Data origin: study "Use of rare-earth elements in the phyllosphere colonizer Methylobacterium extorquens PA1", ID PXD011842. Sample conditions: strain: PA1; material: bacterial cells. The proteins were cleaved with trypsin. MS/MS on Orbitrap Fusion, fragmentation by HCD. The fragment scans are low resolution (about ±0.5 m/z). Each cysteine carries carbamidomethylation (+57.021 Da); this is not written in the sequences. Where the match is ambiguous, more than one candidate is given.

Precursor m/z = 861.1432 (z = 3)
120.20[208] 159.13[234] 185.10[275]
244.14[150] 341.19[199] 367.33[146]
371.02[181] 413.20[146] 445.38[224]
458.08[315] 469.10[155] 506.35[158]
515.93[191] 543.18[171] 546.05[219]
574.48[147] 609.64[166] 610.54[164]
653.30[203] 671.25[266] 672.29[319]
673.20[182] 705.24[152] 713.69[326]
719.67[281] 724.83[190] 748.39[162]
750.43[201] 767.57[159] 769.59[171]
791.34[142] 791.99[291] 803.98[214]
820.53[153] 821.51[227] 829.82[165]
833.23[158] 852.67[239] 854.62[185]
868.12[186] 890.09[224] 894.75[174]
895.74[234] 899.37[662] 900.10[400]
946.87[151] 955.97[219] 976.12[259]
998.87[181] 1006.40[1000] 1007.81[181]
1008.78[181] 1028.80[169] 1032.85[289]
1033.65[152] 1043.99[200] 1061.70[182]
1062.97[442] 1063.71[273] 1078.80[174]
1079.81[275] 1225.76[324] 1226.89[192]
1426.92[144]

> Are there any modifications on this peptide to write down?
The answer is no.

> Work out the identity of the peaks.
y5	445.38
y7	653.30
y10	1007.81
y11	1078.80
y12	1225.76
y14++	713.69
y16++	791.34
y19++	899.37
y21++	1006.40
y21+++	671.25
y22++	1062.97
b5	458.08
b7	672.29
y8-H2O	748.39
b4-H2O	341.19
y20++ or b20-H2O++	955.97
imm F	120.20
b7 13C	673.20
y12 13C	1226.89

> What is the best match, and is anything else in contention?
  AGETVLTLGTGGVSIFAIQLAHAAGAR	confident